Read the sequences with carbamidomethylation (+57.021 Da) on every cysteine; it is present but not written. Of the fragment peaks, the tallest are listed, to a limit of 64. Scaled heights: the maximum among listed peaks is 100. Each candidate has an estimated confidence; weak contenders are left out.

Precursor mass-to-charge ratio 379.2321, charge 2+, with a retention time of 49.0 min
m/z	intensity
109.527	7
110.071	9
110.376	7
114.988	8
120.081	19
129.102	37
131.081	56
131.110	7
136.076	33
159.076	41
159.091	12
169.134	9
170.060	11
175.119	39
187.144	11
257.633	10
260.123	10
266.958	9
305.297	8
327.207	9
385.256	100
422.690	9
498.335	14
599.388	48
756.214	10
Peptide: SATLPIR, 0.95
PTMs: none
Calculated mass: 756.4494 Da
Explained intensity: 60%
Cleavages seen: 4 of 6
Source protein: Protocadherin gamma-C3 (Pcdhgc3, Q91XX1)
Protein positions: 225-231
Observed mass: 756.450 Da
Peak identities:
  175.12 y1
  385.26 y3
  498.34 y4
  599.39 y5
  159.08 b2
  260.12 b3
  327.21 y6-NH3²⁺
  131.08 a2

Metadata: Sample organism: Mus musculus. 5 µL CSF denatured in urea/thiourea, reduced with DTT, alkylated with IAA, digested with LysC and trypsin, desalted on C18 StageTips; label-free 270 min nanoLC on 50 cm PepMap C18, Q Exactive top-10 DDA, two technical replicates. Conditions of this sample: material: cerebrospinal fluid; time: adult. The digestion used trypsin. Peptides were fragmented with HCD and the spectra were recorded on Q Exactive.